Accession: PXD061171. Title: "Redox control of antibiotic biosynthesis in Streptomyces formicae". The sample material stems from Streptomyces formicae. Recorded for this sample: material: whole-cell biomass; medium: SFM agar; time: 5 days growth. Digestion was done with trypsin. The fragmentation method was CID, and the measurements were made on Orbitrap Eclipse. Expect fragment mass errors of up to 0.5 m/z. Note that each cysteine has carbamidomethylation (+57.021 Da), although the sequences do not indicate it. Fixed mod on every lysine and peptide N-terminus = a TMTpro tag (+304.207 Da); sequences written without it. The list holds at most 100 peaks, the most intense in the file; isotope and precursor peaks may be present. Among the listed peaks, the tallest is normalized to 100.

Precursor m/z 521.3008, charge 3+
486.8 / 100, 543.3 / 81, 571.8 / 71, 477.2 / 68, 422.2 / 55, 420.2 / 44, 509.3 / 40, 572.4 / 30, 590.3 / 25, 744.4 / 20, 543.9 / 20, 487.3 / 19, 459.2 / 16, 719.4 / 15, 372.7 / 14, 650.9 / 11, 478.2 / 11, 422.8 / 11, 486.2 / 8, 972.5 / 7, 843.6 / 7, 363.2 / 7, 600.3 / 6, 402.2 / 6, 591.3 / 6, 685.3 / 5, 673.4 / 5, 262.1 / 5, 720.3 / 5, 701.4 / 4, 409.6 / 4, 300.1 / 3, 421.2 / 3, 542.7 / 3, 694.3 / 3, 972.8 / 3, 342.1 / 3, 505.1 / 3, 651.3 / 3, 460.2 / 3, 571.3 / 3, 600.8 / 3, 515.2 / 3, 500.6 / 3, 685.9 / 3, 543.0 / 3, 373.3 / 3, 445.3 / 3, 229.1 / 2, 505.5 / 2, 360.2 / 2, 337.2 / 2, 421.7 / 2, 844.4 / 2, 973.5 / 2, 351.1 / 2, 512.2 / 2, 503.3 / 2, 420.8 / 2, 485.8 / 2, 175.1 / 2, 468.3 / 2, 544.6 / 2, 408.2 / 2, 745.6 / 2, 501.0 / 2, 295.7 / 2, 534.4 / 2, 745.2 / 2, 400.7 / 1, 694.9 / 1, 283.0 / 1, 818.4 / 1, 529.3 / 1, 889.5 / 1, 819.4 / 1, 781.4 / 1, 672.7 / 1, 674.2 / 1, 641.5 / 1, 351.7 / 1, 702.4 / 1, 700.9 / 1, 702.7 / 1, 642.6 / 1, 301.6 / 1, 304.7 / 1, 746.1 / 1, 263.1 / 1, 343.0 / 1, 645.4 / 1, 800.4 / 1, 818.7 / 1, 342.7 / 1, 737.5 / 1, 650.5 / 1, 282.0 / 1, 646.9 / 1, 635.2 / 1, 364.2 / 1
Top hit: LSPAAVEIGGTSR (confidence 99%)
Mass error: +0.6 ppm
Matched intensity: 74%
Protein match: GH18 domain-containing protein (KY5_6635, A0A291QJM9)
Taxon: Streptomyces formicae
Neutral mass: 1560.881 Da
Order taken from the database: L1-S2, P3-A4, S12-R13
Peak identities:
mz,ion
262.1,y2
360.2,y7^2+
363.2,y3
364.2,y3 13C
372.7,b5^2+
402.2,y4-18
409.6,y8^2+
420.2,y4
422.2,b6^2+
445.3,y9^2+
459.2,y5-18
477.2,y5
478.2,y5 13C
486.8,b7^2+
487.3,b2-18
505.5,b2
543.3,b8^2+
571.8,b9^2+
590.3,y6
591.3,y6 13C
600.3,b10^2+
650.9,b11^2+
673.4,b4
674.2,b4 13C
701.4,y7-18
702.4,y7-18 13C
719.4,y7
720.3,y7 13C
744.4,b5
745.2,b5 13C
843.6,b6
972.5,b7